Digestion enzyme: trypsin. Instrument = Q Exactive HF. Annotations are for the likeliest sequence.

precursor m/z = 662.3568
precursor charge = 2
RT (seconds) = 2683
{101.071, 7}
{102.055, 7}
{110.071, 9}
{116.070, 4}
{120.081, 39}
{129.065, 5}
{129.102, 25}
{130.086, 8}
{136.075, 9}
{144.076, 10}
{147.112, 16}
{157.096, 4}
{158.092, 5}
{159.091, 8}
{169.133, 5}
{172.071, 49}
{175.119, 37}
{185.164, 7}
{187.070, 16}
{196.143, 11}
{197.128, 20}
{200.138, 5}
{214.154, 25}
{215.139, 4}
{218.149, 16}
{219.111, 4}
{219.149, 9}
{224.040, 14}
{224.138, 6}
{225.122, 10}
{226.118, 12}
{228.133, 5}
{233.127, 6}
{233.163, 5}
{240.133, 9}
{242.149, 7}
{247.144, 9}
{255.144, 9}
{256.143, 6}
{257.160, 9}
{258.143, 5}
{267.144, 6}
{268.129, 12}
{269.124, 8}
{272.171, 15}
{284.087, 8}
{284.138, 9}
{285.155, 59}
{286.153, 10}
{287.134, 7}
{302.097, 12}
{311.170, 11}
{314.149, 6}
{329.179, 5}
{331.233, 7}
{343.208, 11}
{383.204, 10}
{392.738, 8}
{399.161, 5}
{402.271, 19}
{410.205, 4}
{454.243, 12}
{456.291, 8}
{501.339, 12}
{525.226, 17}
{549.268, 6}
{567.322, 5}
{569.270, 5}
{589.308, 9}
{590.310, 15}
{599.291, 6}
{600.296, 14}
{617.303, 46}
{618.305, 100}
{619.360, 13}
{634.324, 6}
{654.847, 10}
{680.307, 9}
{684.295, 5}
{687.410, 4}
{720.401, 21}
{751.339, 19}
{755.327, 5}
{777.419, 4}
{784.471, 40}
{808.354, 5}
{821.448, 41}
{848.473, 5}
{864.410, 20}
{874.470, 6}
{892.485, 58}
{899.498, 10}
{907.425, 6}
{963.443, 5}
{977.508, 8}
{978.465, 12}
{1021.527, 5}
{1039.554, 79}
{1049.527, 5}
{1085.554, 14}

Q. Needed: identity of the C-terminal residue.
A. Residue: arginine (R).

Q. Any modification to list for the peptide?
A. None to report.

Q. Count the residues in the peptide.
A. 12 residues long.

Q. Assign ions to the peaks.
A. 120.081 imm. F, 136.075 imm. Y, 144.076 a(2), 158.092 y(1)-NH3, 172.071 b(2), 175.119 y(1), 255.144 y(2)-NH3, 257.160 a(3), 267.144 b(3)-H2O, 268.129 b(3)-NH3, 272.171 y(2), 285.155 b(3), 343.208 y(3), 456.291 y(4), 619.360 y(5), 720.401 y(6), 821.448 y(7), 874.470 y(8)-H2O, 892.485 y(8), 1039.554 y(9)

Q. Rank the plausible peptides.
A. NGLFATTYLAPR (secure)

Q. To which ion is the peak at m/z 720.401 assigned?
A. m/z 720.401 = y(6); the last 6 residues (TYLAPR), charge 1+.